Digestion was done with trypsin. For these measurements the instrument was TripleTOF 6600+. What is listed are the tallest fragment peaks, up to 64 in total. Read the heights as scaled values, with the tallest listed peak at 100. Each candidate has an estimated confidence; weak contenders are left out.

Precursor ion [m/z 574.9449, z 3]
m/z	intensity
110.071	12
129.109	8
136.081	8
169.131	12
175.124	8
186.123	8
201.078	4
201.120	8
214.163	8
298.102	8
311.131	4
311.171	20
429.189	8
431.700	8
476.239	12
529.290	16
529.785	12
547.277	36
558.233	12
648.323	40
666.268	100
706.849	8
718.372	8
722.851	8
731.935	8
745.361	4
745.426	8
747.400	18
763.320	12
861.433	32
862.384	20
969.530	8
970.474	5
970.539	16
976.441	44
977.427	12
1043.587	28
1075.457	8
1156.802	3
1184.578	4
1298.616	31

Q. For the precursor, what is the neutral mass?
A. 1721.813 Da, i.e. (m/z − 1.00728) × 3.

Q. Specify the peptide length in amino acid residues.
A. Residues: 16.

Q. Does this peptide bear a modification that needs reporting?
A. Yes. Present: carbamidomethylation on C2.

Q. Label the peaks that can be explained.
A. {"110.071": "immonium H", "298.102": "b2+", "311.171": "PVN internal", "431.700": "b8++", "476.239": "y4+", "529.290": "y10++", "547.277": "y5+", "648.323": "y6+", "666.268": "b6+", "747.400": "y7+", "763.320": "b7+", "861.433": "y8+", "862.384": "b8+", "976.441": "b9+"}

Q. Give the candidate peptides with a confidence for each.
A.
1. HC[+57.0215]APAEPVNVTASVDR - very strong, 99%